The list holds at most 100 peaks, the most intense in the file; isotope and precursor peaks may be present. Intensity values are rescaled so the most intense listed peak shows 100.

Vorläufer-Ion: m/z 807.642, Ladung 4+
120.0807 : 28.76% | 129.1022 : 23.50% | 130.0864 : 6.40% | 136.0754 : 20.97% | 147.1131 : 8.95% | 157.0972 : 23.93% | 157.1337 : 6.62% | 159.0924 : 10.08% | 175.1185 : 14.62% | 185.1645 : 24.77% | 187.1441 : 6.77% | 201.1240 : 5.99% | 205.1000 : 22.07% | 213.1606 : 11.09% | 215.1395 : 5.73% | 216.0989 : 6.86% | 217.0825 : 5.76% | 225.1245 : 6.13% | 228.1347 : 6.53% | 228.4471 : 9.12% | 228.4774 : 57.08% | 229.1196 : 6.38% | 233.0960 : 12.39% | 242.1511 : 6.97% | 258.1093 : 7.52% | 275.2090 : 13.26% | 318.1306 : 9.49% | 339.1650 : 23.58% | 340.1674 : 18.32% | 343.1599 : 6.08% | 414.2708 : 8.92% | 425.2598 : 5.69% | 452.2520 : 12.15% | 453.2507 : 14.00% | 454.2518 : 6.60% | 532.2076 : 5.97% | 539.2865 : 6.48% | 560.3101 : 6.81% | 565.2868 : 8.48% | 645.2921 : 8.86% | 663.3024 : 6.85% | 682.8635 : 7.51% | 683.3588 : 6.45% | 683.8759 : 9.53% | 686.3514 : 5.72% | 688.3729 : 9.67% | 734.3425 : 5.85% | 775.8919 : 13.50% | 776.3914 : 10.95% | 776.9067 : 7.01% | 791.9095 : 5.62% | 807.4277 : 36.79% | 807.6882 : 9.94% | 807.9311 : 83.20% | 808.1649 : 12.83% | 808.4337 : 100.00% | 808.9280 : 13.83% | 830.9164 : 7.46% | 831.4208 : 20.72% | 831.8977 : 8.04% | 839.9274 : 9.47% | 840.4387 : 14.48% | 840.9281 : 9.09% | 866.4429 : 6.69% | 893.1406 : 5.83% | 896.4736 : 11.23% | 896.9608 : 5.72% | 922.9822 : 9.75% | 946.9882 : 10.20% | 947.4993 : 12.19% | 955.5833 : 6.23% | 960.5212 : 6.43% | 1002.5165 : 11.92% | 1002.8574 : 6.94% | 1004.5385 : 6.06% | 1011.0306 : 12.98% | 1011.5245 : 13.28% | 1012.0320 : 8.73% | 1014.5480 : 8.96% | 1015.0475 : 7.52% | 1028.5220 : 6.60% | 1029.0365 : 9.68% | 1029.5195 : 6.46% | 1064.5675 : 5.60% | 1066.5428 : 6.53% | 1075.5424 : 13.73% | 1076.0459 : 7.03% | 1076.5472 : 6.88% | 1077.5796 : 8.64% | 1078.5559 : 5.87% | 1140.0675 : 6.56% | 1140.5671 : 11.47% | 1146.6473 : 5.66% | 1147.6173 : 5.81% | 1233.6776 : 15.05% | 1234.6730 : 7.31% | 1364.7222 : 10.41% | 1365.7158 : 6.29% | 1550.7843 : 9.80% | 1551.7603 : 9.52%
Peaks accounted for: y1-H2O = 129.1022 | y1-NH3 = 130.0864 | y1 = 147.1131 | immonium W = 159.0924 | a2 = 205.1000 | b2 = 233.0960 | internal EGA = 258.1093 | y2 = 275.2090 | internal TSE = 318.1306 | b5-H2O = 532.2076 | b6-H2O = 645.2921 | b6 = 663.3024 | y12^2 = 682.8635 | y12^2 iso1 = 683.3588 | b7 = 734.3425 | y13^2 = 775.8919 | y13^2 iso1 = 776.3914 | y14-H2O^2 = 830.9164 | y14-NH3^2 = 831.4208 | y14^2 = 839.9274 | y15^2 = 896.4736 | y16^2 = 946.9882 | y8 = 960.5212 | y18-NH3^2 = 1002.5165 | y18^2 = 1011.0306 | y18^2 iso1 = 1011.5245 | y18^2 iso2 = 1012.0320 | y19-H2O^2 = 1066.5428 | y19^2 = 1075.5424 | y19^2 iso1 = 1076.0459 | y19^2 iso2 = 1076.5472 | y20^2 = 1140.0675 | y20^2 iso1 = 1140.5671 | y10 = 1146.6473 | y11 = 1233.6776 | y11 iso1 = 1234.6730 | y12 = 1364.7222 | y12 iso1 = 1365.7158 | y13 = 1550.7843
Sequence: TMTSEIASQEEGATIQWMSSVEAKIEDKK, probability 0.99
Modifications: none
Calculated mass: 3226.5374 Da
Bonds covered: 16 of 28
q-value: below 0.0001
Protein's organism: Homo sapiens

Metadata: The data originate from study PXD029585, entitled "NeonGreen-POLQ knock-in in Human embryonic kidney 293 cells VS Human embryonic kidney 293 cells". The origin of the sample is Homo sapiens. Sample conditions: strain: HEK-293T; material: nuclear extract; extract: mNeonGreen-Trap immunoprecipitation. Proteins were cut into peptides with trypsin. Recorded with HCD fragmentation (instrument: Orbitrap Exploris 480).